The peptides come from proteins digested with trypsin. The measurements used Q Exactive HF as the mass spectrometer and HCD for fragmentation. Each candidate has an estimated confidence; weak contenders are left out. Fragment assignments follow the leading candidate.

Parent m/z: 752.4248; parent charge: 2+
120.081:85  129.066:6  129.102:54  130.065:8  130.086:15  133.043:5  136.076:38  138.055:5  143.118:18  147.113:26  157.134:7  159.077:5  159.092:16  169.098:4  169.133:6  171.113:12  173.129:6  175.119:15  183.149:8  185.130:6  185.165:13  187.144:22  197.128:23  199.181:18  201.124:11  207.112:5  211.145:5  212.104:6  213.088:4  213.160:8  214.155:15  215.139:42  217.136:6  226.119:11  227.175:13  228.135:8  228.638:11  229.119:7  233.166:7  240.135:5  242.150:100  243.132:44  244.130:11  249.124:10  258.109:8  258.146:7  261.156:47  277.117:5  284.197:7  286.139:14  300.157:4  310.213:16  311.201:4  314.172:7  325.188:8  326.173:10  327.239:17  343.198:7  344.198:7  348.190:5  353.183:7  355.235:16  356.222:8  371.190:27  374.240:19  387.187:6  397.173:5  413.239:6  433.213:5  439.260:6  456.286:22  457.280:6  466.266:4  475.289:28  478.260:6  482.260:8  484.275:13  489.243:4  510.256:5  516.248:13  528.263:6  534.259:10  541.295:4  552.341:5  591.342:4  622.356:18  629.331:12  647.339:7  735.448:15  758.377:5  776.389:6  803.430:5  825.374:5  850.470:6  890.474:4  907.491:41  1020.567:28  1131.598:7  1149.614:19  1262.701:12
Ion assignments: {"120.081": "Imm-F", "129.066": "b2", "129.102": "y1-H2O", "130.086": "y1-NH3", "147.113": "y1", "214.155": "a3", "242.150": "b3", "244.130": "y2-NH3", "261.156": "y2", "284.197": "internal GIL", "286.139": "internal IGD", "300.157": "internal EIG", "327.239": "a4", "355.235": "b4", "356.222": "internal ILE", "374.240": "y3", "413.239": "internal GILE", "457.280": "y4-H2O", "466.266": "b5-H2O", "475.289": "y4", "484.275": "b5", "622.356": "y5", "735.448": "y6", "850.470": "y7", "907.491": "y8", "1020.567": "y9", "1131.598": "y10-H2O", "1149.614": "y10", "1262.701": "y11"}
Leading candidate: AGILEIGDIFTINK
Confidence: confident
Alternatives: n/a
Modifications: none
Formula: C69H114N16O21
Theoretical neutral mass: 1502.8344 Da
Explained intensity: 48%
Backbone bonds with an ion: 12 of 13
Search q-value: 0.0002